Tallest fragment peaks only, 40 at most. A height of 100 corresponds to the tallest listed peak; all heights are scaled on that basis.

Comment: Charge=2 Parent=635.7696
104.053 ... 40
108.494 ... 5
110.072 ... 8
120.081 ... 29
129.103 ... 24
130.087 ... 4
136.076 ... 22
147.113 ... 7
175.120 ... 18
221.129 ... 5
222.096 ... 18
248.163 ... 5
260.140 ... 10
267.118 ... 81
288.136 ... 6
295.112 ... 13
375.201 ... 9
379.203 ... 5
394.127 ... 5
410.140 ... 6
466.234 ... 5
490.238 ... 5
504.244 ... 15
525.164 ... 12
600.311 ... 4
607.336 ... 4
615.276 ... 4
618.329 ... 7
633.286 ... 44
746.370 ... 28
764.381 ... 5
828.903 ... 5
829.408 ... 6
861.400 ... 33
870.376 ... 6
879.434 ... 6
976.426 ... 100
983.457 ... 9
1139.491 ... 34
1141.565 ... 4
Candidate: MYDDIEEAER
Assignment confidence: near certain, 99%
PTMs: none
Chemical formula: C52H79N13O22S
Calculated mass: 1269.5183 Da
Precursor error: +5.0 ppm
Intensity explained: 71%
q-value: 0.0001
Neutral mass: 1269.525 Da
Peaks accounted for:
104.05  imm(M)
136.08  imm(Y)
175.12  y(1)
267.12  a(2)
295.11  b(2)
375.20  y(3)
394.13  int. YDD
410.14  b(3)
504.24  y(4)
525.16  b(4)
615.28  y(5)-H2O
633.29  y(5)
746.37  y(6)
861.40  y(7)
976.43  y(8)
1139.49  y(9)

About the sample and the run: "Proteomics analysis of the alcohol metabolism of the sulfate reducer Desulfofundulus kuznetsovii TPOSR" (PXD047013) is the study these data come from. Taxonomy: Desulfofundulus sp. TPOSR. Experimental condition: strain: TPOSR (DSM 110707); genome: GCF_011393055.1; material: cells; treatment: lactate (20 mM) as electron donor; time: mid-exponential phase. Proteins were subjected to digestion with trypsin. Fragment spectra were generated by HCD and measured on Orbitrap Exploris 480.